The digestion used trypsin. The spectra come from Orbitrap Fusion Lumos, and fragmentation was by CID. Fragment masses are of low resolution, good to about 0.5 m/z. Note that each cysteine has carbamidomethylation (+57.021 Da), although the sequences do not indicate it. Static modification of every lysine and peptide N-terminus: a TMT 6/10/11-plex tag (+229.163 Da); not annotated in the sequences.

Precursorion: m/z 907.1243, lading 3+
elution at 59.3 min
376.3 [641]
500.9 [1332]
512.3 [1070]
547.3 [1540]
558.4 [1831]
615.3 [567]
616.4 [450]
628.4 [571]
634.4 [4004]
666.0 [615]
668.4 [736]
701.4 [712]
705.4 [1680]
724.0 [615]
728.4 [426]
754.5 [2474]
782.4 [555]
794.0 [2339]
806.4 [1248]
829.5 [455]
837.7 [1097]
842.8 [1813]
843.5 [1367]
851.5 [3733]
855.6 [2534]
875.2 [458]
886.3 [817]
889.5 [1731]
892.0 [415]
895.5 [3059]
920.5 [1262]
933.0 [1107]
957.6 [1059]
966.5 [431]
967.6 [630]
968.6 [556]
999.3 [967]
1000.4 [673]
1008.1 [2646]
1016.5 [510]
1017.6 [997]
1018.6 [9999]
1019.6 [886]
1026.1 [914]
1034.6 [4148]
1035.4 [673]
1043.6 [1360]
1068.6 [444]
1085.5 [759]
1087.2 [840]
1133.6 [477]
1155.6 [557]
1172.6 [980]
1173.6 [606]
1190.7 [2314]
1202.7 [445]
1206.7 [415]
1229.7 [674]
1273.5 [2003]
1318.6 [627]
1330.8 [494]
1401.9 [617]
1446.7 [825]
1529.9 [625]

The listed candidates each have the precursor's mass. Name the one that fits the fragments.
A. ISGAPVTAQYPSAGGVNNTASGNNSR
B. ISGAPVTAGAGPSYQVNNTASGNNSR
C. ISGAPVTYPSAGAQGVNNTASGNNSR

C

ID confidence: 99%
Labelled peaks: 376.3 y_3 | 547.3 y_5 | 558.4 b_4 | 634.4 y_6 | 701.4 b_13++ | 705.4 y_7 | 724.0 y_15++ | 754.5 b_6 | 794.0 b_15++ or y_17-H2O++ | 806.4 y_8 | 837.7 b_7-H2O | 843.5 b_16++ | 851.5 y_18++ | 855.6 b_7 | 920.5 y_9 | 933.0 y_19++ | 957.6 b_18++ | 999.3 b_19-H2O++ | 1008.1 b_19++ | 1016.5 y_10-H2O | 1017.6 y_10-NH3 | 1018.6 b_8 | 1019.6 b_8 isotope | 1034.6 y_10 | 1035.4 y_10 isotope | 1043.6 b_20++ | 1087.2 b_21++ | 1133.6 y_11 | 1172.6 y_12-H2O or b_23++ | 1190.7 y_12 | 1202.7 b_10 | 1229.7 b_24++ | 1273.5 b_25++ | 1318.6 y_13 | 1330.8 b_12 | 1401.9 b_13 | 1446.7 y_15 | 1529.9 b_14